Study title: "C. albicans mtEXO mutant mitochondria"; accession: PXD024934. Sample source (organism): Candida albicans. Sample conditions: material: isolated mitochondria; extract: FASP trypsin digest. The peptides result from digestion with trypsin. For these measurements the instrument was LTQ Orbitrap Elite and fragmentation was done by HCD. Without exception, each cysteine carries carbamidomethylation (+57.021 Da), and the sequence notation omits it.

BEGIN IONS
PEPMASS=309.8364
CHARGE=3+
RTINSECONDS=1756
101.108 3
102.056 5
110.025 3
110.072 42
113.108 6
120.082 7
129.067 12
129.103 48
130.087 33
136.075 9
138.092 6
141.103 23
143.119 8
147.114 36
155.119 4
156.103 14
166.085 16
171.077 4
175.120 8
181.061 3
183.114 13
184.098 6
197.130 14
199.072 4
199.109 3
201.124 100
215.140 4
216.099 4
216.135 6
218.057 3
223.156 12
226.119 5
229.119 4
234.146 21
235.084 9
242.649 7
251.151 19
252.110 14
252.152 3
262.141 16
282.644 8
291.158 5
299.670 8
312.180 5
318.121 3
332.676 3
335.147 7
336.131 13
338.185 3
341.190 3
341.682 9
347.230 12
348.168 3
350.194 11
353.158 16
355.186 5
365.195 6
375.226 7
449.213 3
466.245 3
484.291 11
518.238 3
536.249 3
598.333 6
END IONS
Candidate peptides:
* DLTNHLSK (confidence 99%)
Modified residues: none; Molecular formula: C39H66N12O14; Calculated mass: 926.4821 Da; Matched intensity: 66%; Backbone bonds with an ion: 6 of 7; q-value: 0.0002; Neutral mass: 926.487 Da; Residues whose order the peaks leave open: D1-L2
Annotated peaks:
147.114 y1 +K
234.146 y2 +S
347.230 y3 +L
484.291 y4 +H
242.649 y4^2+
598.333 y5 +N
299.670 y5^2+
350.194 y6^2+ +T
229.119 b2 +DL
129.103 y1-H2O
130.087 y1-NH3
216.135 y2-H2O
291.158 y5-NH3^2+
341.190 y6-H2O^2+
341.682 y6-NH3^2+
201.124 a2
197.130 internal LT-H2O
215.140 internal LT
216.099 internal TN
223.156 internal HL-CO
251.151 internal HL
252.110 internal NH
335.147 internal TNH-H2O
338.185 internal HLS
353.158 internal TNH
365.195 internal NHL
466.245 internal LTNH
101.108 Imm-K
110.072 Imm-H